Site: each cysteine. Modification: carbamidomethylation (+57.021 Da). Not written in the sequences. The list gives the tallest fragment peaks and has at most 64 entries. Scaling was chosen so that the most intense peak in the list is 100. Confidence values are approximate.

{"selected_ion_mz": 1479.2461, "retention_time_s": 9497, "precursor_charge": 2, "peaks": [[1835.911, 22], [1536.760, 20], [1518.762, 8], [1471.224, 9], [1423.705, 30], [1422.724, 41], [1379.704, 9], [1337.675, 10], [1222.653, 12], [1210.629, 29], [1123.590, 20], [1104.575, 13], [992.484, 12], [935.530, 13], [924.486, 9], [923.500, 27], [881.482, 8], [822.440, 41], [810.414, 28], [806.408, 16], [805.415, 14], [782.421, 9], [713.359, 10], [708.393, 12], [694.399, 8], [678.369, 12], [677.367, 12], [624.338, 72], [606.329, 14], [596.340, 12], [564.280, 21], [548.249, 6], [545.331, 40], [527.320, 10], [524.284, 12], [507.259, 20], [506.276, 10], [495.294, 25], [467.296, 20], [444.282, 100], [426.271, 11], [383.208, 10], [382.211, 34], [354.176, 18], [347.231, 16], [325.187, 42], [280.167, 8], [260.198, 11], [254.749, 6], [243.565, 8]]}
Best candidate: QAPGK(carb)GLEWIGEINPNSSTINYTPSLK (0.50) / (carb)-QAPGKGLEWIGEINPNSSTINYTPSLK (0.15) / something else (0.35)
Too few site-determining ions to place the modification firmly.
Fragment annotation, taking the likeliest candidate:
| m/z | ion |
|---|---|
| 260.198 | y2 +LK |
| 347.231 | y3 +S |
| 444.282 | y4 +P |
| 545.331 | y5 +T |
| 708.393 | y6 +Y |
| 822.440 | y7 +N |
| 935.530 | y8 +I |
| 1210.629 | y11 +SST |
| 1379.704 | y25++ |
| 354.176 | b4 |
| 1123.590 | b10 |
| 1422.724 | b13 +GEI |
| 1536.760 | b14 +N |
| 426.271 | y4-H2O |
| 527.320 | y5-H2O |
| 805.415 | y7-NH3 |
| 507.259 | b5-H2O |
| 564.280 | b6-H2O |
| 677.367 | b7-H2O |
| 678.369 | b7-NH3 |
| 806.408 | b8-H2O |
| 992.484 | b9-H2O |
| 1518.762 | b14-H2O |
| 325.187 | int. INP |

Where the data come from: The digest was prepared with trypsin. Measured on Q Exactive HF (HCD).